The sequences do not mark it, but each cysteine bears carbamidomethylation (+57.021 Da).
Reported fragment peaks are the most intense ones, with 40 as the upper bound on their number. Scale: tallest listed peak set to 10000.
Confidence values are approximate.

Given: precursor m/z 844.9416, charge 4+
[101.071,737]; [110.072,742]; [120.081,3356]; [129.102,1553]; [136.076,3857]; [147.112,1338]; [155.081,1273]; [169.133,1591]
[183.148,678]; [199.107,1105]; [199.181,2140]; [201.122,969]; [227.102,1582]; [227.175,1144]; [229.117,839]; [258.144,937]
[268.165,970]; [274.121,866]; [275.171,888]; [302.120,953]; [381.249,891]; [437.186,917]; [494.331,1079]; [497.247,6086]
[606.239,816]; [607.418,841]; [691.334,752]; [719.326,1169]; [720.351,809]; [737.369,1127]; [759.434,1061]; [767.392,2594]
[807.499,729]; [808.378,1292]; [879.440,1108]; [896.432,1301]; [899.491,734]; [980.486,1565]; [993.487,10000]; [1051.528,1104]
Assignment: LLGPLLEAYSSAAIFVHNFSGPVPESEYLQK
Probability correct: 0.90
Elemental formula: C158H238N36O46; Error: -0.5 ppm; Share of listed intensity explained: 77%; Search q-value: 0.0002; Taxon: Mus musculus; Measured neutral mass: 3375.737 Da
Explained peaks:
[101.071,737] imm(Q); [110.072,742] imm(H); [120.081,3356] imm(F); [129.102,1553] y1-H2O; [136.076,3857] imm(Y); [147.112,1338] y1; [155.081,1273] internal GP; [169.133,1591] ?
[183.148,678] ?; [199.107,1105] internal PE-CO; [199.181,2140] a2; [201.122,969] ?; [227.102,1582] internal PE; [227.175,1144] b2; [229.117,839] ?; [258.144,937] y2-NH3
[268.165,970] internal LGP; [274.121,866] ?; [275.171,888] y2; [302.120,953] ?; [381.249,891] b4; [437.186,917] ?; [494.331,1079] b5; [497.247,6086] y8++
[606.239,816] internal PESEY; [607.418,841] b6; [691.334,752] ?; [719.326,1169] internal PESEYL; [720.351,809] ?; [737.369,1127] ?; [759.434,1061] ?; [767.392,2594] y6
[807.499,729] b8; [808.378,1292] ?; [879.440,1108] ?; [896.432,1301] y7; [899.491,734] ?; [980.486,1565] y17-H2O++; [993.487,10000] y8; [1051.528,1104] ?

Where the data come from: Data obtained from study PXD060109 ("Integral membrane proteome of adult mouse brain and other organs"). This one is from Mus musculus. Conditions of this sample: genotype: wild type; material: bladder; extract: integral membrane fraction (carbonate-extracted); time: adult. Protease for the digest: trypsin.